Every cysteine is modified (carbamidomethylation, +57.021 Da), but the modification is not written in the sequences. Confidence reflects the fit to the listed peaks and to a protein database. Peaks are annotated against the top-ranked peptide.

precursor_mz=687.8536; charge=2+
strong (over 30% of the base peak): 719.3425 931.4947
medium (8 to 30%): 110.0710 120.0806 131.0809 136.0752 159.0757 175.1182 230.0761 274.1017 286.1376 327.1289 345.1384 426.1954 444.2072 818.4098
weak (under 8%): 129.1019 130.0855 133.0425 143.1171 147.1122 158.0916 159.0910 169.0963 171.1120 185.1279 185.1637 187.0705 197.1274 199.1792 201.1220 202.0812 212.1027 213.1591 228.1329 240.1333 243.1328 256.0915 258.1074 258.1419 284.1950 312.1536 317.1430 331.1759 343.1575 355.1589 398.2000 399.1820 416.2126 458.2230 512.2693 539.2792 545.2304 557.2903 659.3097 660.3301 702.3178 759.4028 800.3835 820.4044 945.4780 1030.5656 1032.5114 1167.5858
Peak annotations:
120.08,Imm-F
131.08,a2
143.12,internal-AV-CO
158.09,y1-NH3
159.08,b2
171.11,internal-AV
175.12,y1
185.16,internal-VL-CO
187.07,internal-AD
197.13,internal-VP
212.10,internal-PGG
213.16,internal-VL
256.09,b3-H2O
258.11,internal-ADA
274.10,b3
284.20,internal-AVL
286.14,internal-DAV
317.14,a4
327.13,b4-H2O
345.14,b4
416.21,a5
426.20,b5-H2O
444.21,b5
539.28,b6-H2O
545.23,internal-PGGFGE
557.29,b6
702.32,y7-NH3
719.34,y7
818.41,y8
931.49,y9
1030.57,y10
Match: SADAVLVPGGFGER (confidence 99%)
Modified residues: none | Formula: C60H95N17O20 | Precursor neutral mass: 1373.693 Da | Stretches of unproven order: S1-A2, P8-E13

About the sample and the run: Peptides were produced with trypsin as the protease. Source instrument: Q Exactive. Fragment m/z values are singly charged equivalents where a charge could be assigned, and as recorded otherwise.